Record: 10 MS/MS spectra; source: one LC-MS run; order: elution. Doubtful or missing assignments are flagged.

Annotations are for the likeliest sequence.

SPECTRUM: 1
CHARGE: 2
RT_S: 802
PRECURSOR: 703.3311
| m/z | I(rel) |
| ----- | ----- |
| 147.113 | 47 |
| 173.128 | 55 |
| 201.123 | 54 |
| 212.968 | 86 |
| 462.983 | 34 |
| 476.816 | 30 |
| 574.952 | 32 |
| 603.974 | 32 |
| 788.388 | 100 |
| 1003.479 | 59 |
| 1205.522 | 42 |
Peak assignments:
- 788.39: y7
- 1003.48: y9
- 173.13: a2
- 201.12: b2
- 147.11: y1
Candidate: ISDSSQGDNNLQK (strong, 90%)

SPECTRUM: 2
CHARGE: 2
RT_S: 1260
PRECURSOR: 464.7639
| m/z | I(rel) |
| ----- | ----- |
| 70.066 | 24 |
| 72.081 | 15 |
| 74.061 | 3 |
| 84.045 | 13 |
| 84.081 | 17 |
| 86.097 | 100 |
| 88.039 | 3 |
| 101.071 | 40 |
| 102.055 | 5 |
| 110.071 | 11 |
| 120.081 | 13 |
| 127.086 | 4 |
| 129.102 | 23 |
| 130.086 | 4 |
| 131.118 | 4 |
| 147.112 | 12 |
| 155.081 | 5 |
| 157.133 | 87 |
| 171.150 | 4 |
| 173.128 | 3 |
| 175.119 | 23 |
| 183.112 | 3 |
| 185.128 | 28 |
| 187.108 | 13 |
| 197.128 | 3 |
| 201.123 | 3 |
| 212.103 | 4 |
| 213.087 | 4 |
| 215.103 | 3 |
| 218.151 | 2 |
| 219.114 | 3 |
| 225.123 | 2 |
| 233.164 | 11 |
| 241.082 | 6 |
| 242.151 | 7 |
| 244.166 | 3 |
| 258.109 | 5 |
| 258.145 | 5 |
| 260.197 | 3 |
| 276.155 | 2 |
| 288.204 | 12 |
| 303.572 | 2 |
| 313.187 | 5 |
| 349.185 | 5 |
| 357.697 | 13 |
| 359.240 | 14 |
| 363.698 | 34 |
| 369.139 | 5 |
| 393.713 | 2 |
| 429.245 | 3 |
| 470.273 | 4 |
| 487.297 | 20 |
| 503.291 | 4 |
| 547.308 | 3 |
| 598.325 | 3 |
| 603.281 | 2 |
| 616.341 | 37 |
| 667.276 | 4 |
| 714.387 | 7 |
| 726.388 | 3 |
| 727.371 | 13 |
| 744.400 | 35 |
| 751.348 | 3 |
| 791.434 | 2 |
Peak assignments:
- 86.10: imm L/I
- 157.13: a2
- 101.07: imm Q
- 616.34: y5
- 744.40: y6
- 363.70: y6-H2O²⁺
- 185.13: b2
- 175.12: y1
- 487.30: y4
- 359.24: y3
- 727.37: y6-NH3
- 84.05: imm E-H2O
- 288.20: y2
- 242.15: int(LQ)
- 102.06: imm E
- 313.19: b3
- 258.11: int(QE)
- 470.27: y4-NH3
- 598.33: y5-H2O
- 726.39: y6-H2O
- 429.25: y7²⁺
Candidate: ALQEQALR (very strong, 99%)

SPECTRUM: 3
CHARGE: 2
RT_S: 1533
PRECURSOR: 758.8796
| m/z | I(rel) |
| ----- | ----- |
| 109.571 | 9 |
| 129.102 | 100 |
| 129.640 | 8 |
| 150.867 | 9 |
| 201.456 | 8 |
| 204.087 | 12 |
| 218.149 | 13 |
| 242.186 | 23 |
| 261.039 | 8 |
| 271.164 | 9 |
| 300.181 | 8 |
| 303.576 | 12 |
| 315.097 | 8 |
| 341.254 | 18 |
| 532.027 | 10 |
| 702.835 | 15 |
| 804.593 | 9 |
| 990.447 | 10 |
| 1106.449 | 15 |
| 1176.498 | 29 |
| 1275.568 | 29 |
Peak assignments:
- 129.10: y1-H2O
- 1275.57: y13
- 1176.50: y12
- 242.19: b2
- 341.25: b3
- 218.15: y2
- 990.45: y10
Candidate: IKVADDEADAAAEAK (strong, 90%)

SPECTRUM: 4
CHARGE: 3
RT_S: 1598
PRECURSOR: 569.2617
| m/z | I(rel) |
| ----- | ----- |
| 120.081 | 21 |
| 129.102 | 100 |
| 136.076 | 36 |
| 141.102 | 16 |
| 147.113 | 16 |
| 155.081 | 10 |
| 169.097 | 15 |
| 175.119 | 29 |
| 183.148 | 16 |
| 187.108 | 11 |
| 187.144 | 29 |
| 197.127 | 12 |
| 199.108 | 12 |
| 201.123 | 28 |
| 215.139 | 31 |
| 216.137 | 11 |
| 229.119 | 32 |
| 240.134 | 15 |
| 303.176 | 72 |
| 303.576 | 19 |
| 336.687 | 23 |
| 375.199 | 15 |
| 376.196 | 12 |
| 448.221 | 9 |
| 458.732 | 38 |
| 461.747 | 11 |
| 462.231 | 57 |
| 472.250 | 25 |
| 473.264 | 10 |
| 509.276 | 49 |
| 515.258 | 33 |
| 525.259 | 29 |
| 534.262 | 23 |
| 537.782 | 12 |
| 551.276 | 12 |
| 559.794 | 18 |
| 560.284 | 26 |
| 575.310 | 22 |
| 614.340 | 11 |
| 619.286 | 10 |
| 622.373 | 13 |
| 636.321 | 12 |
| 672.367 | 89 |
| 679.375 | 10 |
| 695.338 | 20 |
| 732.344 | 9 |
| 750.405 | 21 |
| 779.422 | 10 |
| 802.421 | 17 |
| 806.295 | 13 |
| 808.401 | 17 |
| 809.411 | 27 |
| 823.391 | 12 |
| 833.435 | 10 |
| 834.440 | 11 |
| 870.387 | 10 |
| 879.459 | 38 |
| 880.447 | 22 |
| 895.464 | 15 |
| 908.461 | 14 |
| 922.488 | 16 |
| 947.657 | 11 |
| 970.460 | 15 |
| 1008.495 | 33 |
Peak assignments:
- 672.37: y6
- 462.23: y4
- 229.12: b2
- 175.12: y1
- 201.12: a2
- 336.69: y6²⁺
- 575.31: y5
- 375.20: y3
Candidate: VETEM(ox)AGGNEPLSAER (strong, 90%)

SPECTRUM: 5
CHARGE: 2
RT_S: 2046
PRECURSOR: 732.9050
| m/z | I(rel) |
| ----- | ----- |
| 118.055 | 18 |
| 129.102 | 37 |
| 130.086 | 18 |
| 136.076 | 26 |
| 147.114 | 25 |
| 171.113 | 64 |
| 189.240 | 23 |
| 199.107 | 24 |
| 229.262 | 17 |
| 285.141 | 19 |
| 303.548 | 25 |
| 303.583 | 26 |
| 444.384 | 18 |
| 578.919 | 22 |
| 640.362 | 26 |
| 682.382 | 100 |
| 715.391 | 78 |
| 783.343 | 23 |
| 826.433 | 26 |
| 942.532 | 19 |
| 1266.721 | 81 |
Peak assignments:
- 682.38: y13²⁺
- 1266.72: y12
- 715.39: y7
- 171.11: a2
- 129.10: y1-H2O
- 826.43: y8-NH3
- 147.11: y1
- 199.11: b2
- 942.53: y9
- 130.09: y1-NH3
Candidate: TPPQVVQPSPSLSK (strong, 90%)

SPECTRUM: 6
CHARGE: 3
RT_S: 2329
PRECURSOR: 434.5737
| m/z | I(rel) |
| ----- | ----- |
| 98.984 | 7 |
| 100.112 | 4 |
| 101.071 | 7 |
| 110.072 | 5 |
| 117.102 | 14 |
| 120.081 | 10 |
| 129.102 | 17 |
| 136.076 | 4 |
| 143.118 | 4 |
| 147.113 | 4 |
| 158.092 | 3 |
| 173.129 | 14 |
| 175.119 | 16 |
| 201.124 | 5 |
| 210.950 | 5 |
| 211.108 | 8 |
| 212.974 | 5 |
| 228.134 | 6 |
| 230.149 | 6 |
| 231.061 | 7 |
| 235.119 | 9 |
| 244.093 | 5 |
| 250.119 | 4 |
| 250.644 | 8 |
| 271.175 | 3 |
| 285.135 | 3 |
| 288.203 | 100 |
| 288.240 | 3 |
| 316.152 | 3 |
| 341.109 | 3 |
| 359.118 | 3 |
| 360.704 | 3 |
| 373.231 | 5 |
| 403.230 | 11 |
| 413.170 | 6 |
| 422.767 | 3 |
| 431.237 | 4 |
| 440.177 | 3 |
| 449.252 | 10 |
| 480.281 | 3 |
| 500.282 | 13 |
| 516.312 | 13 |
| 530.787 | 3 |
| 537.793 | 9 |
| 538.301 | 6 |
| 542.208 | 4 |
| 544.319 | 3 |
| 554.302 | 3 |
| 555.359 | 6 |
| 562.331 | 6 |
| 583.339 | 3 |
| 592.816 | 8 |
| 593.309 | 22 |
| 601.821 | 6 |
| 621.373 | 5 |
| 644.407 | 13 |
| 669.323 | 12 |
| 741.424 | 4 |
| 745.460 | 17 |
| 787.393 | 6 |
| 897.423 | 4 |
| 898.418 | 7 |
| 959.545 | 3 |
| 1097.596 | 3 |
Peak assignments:
- 288.20: y2
- 593.31: y10-NH3²⁺
- 745.46: y6
- 175.12: y1
- 173.13: int(VT-CO)
- 644.41: y5
- 516.31: y4
- 403.23: y3
- 537.79: y9²⁺
- 211.11: b2-NH3
- 592.82: y10-H2O²⁺
- 231.06: int(DD)
- 101.07: imm Q
- 228.13: b2
- 230.15: int(TK)
- 601.82: y10²⁺
- 201.12: int(VT)
- 373.23: y6²⁺
- 244.09: int(QD)
- 959.55: y8
- 480.28: y8²⁺
- 271.18: y2-NH3
- 359.12: int(QDD)
- 316.15: int(DVT)
- 440.18: b4-H2O
- 422.77: y7²⁺
- 158.09: y1-NH3
Candidate: VQDDVTKLDLR (very strong, 99%)

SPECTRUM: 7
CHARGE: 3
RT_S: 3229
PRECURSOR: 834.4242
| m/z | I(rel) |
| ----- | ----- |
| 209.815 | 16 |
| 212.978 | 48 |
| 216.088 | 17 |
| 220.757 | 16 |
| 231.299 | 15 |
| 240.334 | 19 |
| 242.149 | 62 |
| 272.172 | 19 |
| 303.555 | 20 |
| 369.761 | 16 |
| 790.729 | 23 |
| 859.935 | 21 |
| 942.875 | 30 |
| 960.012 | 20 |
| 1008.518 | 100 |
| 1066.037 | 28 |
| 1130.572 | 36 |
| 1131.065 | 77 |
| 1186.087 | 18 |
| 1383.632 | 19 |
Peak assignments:
- 1008.52: y19²⁺
- 1131.07: y21²⁺+i
- 242.15: b2
- 1130.57: y21²⁺
- 1066.04: y20²⁺
- 859.94: y16²⁺
- 960.01: y18²⁺
- 1186.09: y22-NH3²⁺
Candidate: IQEDPSLC(pam)GDRPSVSAVTVELSK (weak, 60%); or anything else (weak, 40%)

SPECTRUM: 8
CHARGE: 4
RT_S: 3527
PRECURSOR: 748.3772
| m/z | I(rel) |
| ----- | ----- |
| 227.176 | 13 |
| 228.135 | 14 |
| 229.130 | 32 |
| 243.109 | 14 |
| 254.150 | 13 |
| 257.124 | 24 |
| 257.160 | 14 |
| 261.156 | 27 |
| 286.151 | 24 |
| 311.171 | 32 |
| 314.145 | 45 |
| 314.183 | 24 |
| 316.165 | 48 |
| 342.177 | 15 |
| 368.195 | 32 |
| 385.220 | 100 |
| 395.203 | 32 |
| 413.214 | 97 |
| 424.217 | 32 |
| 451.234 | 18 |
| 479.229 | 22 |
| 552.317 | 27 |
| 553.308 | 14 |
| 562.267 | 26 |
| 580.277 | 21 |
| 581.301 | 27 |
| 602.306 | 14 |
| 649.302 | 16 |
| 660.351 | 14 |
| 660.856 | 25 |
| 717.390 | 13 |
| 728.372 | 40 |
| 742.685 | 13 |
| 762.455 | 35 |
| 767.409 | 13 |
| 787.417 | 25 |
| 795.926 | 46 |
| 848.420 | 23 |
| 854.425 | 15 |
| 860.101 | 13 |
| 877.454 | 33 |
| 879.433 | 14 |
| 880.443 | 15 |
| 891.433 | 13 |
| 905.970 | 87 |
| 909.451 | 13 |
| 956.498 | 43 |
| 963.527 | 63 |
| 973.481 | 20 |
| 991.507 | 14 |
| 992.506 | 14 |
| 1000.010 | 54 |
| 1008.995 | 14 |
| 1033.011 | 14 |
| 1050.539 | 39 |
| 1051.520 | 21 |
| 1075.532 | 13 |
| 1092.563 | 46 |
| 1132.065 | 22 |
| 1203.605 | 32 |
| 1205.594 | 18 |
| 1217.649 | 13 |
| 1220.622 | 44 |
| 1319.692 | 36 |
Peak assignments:
- 385.22: a6
- 413.21: b6
- 905.97: y17²⁺
- 963.53: y9
- 1000.01: y19²⁺
- 316.17: int(PAF)
- 1092.56: y10
- 795.93: y15²⁺
- 314.15: b5
- 1220.62: y11
- 956.50: y18²⁺
- 728.37: b9
- 1050.54: y20²⁺
- 1319.69: y12
- 762.46: y6
- 877.45: y16²⁺
- 424.22: y3
- 395.20: b6-H2O
- 229.13: a4
- 1203.61: y11-NH3
- 552.32: y4
- 261.16: y2
- 581.30: b8
- 787.42: y15-NH3²⁺
- 257.12: b4
- 286.15: a5
- 1132.07: y21²⁺
- 479.23: int(PAFY)
- 580.28: int(PAFYT)
- 1205.59: y22²⁺
- 602.31: y11-NH3²⁺
- 228.14: int(VQ)
- 660.35: y12²⁺
- 991.51: y19-NH3²⁺
- 243.11: int(GGAG)
- 553.31: a8
- 767.41: y14²⁺
- 891.43: b10
- 254.15: int(GVP)
- 1075.53: y10-NH3
- 860.10: y24³⁺
Candidate: AGGAGVPAFYTSTGYGTLVQEGGSPIKYNK (very strong, 99%)

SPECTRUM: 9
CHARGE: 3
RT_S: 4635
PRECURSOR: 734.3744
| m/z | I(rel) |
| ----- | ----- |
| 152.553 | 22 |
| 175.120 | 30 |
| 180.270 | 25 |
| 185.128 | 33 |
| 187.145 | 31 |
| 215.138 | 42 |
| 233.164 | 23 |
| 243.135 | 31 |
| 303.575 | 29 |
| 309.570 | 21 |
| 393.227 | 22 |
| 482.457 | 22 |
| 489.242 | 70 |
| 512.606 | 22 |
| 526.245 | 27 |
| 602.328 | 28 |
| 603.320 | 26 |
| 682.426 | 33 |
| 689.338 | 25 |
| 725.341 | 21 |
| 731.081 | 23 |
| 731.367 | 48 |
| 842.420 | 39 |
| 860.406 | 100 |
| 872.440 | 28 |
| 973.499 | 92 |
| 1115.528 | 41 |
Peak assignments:
- 860.41: y7
- 973.50: y8
- 489.24: y4
- 731.37: y6
- 215.14: int(EI-CO)
- 1115.53: b11
- 842.42: b8
- 185.13: b2
- 243.14: int(EI)
- 175.12: y1
- 602.33: y5
Candidate: IAAETDQIGSEIIEELGEQR (strong, 90%)

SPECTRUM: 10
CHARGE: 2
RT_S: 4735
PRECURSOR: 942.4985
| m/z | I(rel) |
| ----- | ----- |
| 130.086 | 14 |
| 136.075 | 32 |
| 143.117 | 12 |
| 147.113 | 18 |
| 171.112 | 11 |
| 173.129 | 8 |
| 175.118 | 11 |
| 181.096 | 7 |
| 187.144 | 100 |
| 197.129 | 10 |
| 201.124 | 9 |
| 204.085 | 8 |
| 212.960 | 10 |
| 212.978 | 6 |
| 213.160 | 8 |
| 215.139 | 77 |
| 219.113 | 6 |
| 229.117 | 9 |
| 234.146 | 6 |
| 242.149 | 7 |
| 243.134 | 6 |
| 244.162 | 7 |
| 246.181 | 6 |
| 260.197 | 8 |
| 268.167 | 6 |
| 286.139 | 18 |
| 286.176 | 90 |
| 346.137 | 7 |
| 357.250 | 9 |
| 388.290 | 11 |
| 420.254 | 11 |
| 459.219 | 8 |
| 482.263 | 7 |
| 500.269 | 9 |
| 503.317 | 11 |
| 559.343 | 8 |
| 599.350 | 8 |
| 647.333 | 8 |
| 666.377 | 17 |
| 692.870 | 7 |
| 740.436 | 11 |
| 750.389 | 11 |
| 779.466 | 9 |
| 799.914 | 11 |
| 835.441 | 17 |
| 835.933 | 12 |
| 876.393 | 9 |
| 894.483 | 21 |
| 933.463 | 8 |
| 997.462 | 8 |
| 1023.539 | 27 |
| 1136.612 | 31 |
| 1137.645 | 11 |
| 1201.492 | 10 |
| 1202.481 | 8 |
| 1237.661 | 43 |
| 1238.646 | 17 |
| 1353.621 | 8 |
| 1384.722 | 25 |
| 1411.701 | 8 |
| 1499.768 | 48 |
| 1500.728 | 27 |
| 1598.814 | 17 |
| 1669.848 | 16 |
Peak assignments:
- 187.14: a2
- 286.18: b3
- 215.14: b2
- 1499.77: y12
- 1237.66: y10
- 136.08: imm Y
- 1136.61: y9
- 1023.54: y8
- 1384.72: y11
- 894.48: y7
- 286.14: int(AVD)
- 147.11: y1
- 1598.81: y13
- 666.38: y5
- 835.44: y14²⁺
- 1669.85: y14
- 130.09: y1-NH3
- 143.12: int(AV-CO)
- 503.32: y4
- 171.11: int(AV)
- 799.91: y13²⁺
- 388.29: y3
- 750.39: y12²⁺
- 197.13: b2-H2O
- 779.47: y6
- 201.12: int(DI-CO)
- 229.12: int(DI)
- 500.27: b5
- 647.33: b6
- 260.20: y2
- 692.87: y11²⁺
- 482.26: b5-H2O
- 268.17: b3-H2O
- 243.13: int(LE)
Candidate: TIAVDFTLEDIYDKIK (strong, 90%)

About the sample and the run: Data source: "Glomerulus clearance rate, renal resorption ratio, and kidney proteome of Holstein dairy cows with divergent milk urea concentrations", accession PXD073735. Taxonomy: Bos taurus. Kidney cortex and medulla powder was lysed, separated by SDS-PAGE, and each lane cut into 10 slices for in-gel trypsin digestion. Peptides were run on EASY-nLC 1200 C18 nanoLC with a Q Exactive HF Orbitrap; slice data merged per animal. Sample conditions: strain: German Holstein; material: kidney cortex and medulla; medium: total mixed ration, 15% crude protein. Protease used: trypsin. Acquisition instrument: Q Exactive HF.